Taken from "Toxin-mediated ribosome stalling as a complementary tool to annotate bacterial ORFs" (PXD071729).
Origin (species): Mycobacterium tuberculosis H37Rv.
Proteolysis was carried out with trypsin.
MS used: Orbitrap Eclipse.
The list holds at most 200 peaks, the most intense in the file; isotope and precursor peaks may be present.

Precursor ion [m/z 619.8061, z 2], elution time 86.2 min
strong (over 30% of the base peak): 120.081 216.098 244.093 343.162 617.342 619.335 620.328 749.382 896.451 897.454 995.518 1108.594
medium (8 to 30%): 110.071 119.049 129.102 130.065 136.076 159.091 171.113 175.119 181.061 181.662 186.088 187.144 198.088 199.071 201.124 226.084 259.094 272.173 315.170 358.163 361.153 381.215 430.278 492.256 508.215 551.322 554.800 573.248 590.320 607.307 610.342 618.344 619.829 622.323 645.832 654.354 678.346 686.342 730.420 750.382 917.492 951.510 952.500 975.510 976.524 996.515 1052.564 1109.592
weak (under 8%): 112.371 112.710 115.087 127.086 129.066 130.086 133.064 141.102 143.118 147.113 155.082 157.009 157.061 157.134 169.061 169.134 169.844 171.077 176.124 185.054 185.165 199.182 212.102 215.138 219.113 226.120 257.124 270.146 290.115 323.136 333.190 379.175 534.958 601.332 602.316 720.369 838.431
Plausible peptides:
1. NEVFAAW[Dioxidation]IEK [very likely, 85%]
Mods: dioxidation on W7
Formula: C57H83N13O18
Calculated monoisotopic mass: 1237.5979 Da
Precursor mass error: -0.2 ppm
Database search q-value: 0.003
Protein's organism: Mycobacterium tuberculosis
Stretches of unproven order: N1-E2, W7-E9
Fragment ions: 120.081 imm F; 129.102 y1-H2O; 130.086 y1-NH3; 147.113 y1; 159.091 imm W; 216.098 a2; 226.084 b2-H2O; 244.093 b2; 315.170 a3; 343.162 b3; 361.153 internal AAW[Dioxidation]; 508.215 internal FAAW[Dioxidation]; 607.307 y4; 678.346 y5; 749.382 y6; 750.382 y6 M+1; 896.451 y7; 897.454 y7 M+1; 995.518 y8; 996.515 y8 M+1